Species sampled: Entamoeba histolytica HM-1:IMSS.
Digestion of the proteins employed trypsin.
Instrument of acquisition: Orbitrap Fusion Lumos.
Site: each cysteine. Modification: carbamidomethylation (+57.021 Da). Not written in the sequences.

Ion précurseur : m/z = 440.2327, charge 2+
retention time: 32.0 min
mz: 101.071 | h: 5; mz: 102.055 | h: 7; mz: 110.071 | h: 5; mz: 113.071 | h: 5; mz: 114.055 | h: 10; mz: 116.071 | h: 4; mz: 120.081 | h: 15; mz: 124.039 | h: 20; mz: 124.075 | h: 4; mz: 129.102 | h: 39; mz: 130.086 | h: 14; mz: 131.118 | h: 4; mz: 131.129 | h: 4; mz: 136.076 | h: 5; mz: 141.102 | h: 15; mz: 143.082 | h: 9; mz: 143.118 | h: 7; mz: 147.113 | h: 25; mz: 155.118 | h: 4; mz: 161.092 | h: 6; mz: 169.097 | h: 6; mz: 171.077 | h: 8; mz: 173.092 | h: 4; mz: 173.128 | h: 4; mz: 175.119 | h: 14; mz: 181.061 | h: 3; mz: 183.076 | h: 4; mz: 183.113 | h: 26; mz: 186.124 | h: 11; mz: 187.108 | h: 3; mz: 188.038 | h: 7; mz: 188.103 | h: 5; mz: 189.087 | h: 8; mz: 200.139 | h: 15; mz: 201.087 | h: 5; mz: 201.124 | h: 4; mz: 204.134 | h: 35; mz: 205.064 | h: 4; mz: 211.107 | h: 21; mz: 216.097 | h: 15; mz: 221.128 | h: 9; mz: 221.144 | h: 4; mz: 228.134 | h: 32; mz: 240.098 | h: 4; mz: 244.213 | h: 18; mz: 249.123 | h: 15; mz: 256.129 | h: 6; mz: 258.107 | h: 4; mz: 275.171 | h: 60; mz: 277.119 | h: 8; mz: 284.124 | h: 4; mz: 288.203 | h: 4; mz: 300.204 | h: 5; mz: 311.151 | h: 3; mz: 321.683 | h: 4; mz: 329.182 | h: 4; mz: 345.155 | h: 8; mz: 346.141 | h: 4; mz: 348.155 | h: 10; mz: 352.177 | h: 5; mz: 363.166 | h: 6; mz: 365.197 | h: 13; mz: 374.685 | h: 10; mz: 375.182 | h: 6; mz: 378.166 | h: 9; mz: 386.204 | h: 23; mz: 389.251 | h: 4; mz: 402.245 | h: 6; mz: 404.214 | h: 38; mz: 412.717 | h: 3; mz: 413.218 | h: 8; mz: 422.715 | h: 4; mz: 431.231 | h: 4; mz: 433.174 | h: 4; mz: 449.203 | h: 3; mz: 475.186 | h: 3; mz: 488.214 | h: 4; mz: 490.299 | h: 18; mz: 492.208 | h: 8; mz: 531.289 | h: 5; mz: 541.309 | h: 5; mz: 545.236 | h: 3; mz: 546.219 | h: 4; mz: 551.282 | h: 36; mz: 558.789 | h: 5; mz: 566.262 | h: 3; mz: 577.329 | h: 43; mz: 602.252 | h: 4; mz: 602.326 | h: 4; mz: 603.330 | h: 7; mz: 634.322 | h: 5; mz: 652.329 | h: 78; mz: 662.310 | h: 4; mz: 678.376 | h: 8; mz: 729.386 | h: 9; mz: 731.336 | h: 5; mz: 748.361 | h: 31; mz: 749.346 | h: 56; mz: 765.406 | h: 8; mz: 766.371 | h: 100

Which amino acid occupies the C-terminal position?
Lysine (K).

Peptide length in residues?
8 residues in total.

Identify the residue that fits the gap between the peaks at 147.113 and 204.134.
Spacing 57.021 -> glycine (G), residue mass 57.021.

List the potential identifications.
INTFEAGK - 99%

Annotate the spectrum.
102.055 is Imm-E, 120.081 is Imm-F, 129.102 is y1-H2O, 130.086 is y1-NH3, 147.113 is y1, 173.092 is internal-EA-CO, 183.076 is internal-EA-H2O, 186.124 is y2-H2O, 187.108 is y2-NH3, 188.103 is internal-NT-CO, 200.139 is a2, 201.087 is internal-EA, 204.134 is y2, 211.107 is b2-NH3, 216.097 is internal-NT, 221.128 is internal-TF-CO, 228.134 is b2, 240.098 is internal-EAG-H2O, 249.123 is internal-TF, 258.107 is internal-EAG, 275.171 is y3, 277.119 is internal-FE, 329.182 is b3, 345.155 is internal-NTF-H2O, 348.155 is internal-FEA, 363.166 is internal-NTF, 374.685 is y7-H2O^2+, 378.166 is internal-TFE, 386.204 is y4-H2O, 404.214 is y4, 431.231 is parent-H2O^2+, 449.203 is internal-TFEA, 492.208 is internal-NTFE, 551.282 is y5, 634.322 is y6-H2O, 652.329 is y6, 748.361 is y7-H2O, 749.346 is y7-NH3, 766.371 is y7